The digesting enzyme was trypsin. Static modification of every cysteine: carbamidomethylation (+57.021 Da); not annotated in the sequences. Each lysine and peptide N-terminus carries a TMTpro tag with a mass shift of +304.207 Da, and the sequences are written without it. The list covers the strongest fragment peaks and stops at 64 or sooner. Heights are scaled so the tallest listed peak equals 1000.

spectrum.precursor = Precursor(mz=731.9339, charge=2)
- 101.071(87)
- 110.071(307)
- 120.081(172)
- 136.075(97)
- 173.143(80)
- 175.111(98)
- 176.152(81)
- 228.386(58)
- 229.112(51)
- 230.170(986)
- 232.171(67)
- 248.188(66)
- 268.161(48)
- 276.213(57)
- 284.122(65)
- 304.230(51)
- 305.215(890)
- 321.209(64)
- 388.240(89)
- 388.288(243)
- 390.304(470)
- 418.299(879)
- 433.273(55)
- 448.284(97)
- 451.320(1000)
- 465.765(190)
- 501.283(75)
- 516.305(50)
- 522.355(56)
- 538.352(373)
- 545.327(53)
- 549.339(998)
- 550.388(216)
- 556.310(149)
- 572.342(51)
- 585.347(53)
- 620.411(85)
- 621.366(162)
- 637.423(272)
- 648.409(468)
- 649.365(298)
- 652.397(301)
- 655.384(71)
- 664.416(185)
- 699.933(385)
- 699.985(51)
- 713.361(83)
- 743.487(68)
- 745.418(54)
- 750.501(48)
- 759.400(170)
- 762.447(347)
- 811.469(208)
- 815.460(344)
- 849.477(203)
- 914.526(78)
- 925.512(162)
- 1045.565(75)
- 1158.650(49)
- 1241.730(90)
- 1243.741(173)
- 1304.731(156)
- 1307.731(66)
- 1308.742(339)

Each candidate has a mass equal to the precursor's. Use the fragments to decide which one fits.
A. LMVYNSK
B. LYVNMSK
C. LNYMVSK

Best fit: A
Looking at matched b and y ions, we get 11 for A, 5 for B and 6 for C.

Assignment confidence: high
Ions assigned: 451.320 is y_1+; 538.352 is y_2+; 652.397 is y_3+; 815.460 is y_4+; 914.526 is y_5+; 1045.565 is y_6+; 418.299 is b_1+; 549.339 is b_2+; 648.409 is b_3+; 811.469 is b_4+; 925.512 is b_5+; 390.304 is a_1+; 620.411 is a_3+; 136.075 is imm Y; 305.215 is tag ion